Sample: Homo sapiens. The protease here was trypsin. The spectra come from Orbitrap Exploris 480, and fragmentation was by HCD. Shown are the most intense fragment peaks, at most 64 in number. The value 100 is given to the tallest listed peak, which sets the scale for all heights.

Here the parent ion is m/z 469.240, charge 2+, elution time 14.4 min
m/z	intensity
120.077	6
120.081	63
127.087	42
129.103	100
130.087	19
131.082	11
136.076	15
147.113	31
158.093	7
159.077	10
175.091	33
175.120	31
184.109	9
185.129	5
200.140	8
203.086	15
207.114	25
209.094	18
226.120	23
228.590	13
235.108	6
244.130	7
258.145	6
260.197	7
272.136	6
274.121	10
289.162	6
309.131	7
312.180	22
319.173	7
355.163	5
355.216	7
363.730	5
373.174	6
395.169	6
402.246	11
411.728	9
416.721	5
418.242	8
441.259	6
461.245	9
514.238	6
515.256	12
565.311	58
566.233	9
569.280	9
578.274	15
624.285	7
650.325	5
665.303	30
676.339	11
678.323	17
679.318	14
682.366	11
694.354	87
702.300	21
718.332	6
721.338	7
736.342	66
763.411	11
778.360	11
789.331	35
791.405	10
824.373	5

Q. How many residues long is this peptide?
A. Number of residues: 7.

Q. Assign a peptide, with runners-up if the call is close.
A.
#1 DKEYLNR, 99%

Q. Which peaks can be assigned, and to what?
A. 175.12 (y1); 289.16 (y2); 402.25 (y3); 565.31 (y4); 694.35 (y5); 411.73 (y6++); 244.13 (b2); 373.17 (b3); 158.09 (y1-NH3); 272.14 (y2-NH3); 676.34 (y5-H2O); 226.12 (b2-H2O); 355.16 (b3-H2O); 136.08 (imm(Y))

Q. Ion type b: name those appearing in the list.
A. b2 and b3.

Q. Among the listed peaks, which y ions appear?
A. y1, y2, y3, y4, y5 and y6.